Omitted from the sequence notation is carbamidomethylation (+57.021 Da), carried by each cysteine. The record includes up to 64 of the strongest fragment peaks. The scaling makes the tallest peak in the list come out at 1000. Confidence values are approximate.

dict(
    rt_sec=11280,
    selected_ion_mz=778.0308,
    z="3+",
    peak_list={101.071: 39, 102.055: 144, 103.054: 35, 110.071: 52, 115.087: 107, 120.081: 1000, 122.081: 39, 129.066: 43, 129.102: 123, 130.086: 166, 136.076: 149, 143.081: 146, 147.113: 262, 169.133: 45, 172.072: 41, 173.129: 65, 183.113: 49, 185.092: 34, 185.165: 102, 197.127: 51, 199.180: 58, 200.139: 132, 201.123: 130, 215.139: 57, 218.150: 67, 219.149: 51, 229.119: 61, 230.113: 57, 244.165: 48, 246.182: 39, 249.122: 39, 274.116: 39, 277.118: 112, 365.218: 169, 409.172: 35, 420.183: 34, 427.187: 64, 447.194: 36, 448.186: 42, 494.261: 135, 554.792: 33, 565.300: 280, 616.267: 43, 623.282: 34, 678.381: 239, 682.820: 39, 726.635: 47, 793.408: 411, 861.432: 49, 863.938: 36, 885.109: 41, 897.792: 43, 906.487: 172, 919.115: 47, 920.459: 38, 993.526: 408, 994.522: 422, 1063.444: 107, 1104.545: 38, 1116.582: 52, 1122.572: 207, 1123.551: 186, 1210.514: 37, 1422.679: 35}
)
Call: AASSQGNFEGNFESLDLAEFAK
Posterior probability: 99%
Not ruled out: nothing close
Intensity explained: 75%
Backbone bonds with an ion: 14 of 21
Neutral mass: 2331.071 Da
Order taken from the database: S4-N7, F8-N11
Annotated peaks:
ion	m/z
y1	147.113
y2	218.150
y3	365.218
y3++	183.113
y4	494.261
y5	565.300
y6	678.381
y7	793.408
y8	906.487
y9	993.526
y10	1122.572
b2	143.081
b3	230.113
b7	616.267
b11	1063.444
b12	1210.514
y1-H2O	129.102
y1-NH3	130.086
y2-H2O	200.139
y2-NH3	201.123
y13-H2O	1422.679
a2	115.087
internal GN	172.072
internal LD	229.119
internal FE-CO	249.122
internal FE	277.118
internal GNFE	448.186
Imm-Q	101.071
Imm-E	102.055
Imm-F	120.081
y9 13C	994.522

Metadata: The biological material was derived from Homo sapiens. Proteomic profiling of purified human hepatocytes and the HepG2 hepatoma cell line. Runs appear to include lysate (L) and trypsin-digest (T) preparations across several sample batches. Conditions of this sample: method: Q Exactive, LC-MS/MS. The data were collected using HCD fragmentation.